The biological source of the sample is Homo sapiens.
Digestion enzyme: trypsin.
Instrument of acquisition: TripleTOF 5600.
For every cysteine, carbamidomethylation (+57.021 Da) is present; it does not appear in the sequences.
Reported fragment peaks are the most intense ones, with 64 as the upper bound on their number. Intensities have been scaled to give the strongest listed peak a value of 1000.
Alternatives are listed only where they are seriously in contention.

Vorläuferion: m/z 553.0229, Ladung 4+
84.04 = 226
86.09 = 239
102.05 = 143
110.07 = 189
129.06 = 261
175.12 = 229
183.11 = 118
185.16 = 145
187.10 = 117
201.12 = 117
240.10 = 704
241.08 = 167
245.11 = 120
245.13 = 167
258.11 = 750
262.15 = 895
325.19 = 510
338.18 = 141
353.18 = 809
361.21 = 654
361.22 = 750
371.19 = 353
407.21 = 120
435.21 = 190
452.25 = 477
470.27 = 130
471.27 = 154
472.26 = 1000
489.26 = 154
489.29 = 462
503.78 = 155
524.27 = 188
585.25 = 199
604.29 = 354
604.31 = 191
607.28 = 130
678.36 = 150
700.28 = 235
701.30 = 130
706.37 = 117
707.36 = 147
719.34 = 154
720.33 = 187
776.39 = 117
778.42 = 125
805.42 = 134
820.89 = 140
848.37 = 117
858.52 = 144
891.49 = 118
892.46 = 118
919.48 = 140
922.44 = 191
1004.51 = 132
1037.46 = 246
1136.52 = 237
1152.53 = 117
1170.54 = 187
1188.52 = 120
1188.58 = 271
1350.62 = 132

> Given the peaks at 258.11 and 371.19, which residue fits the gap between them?
The spacing of 113.08 matches leucine or isoleucine (L/I), whose residue mass is 113.08.

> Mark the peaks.
ion	m/z
y2	262.15
y3	361.22
y4	489.29
y5	604.31
y6	719.34
y7	848.37
y11	1188.58
y15²⁺	820.89
b2	258.11
b3	371.19
b4	470.27
y2-NH3	245.13
y4-H2O	471.27
y4-NH3	472.26
y11-H2O	1170.54
b2-H2O	240.10
b2-NH3	241.08
b3-H2O	353.18
b4-H2O	452.25
b9-NH3	1004.51
a1	102.05
Imm-E-H2O	84.04
Imm-L/I	86.09
Imm-H	110.07

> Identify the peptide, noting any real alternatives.
EQIVVDLSHPGVSEDDQVSR
Match probability: 0.99
Other candidates: none

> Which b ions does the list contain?
b2, b3 and b4.

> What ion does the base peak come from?
The peak at m/z 472.26 is y4-NH3: the last 4 residues (QVSR), charge 1+ after loss of ammonia.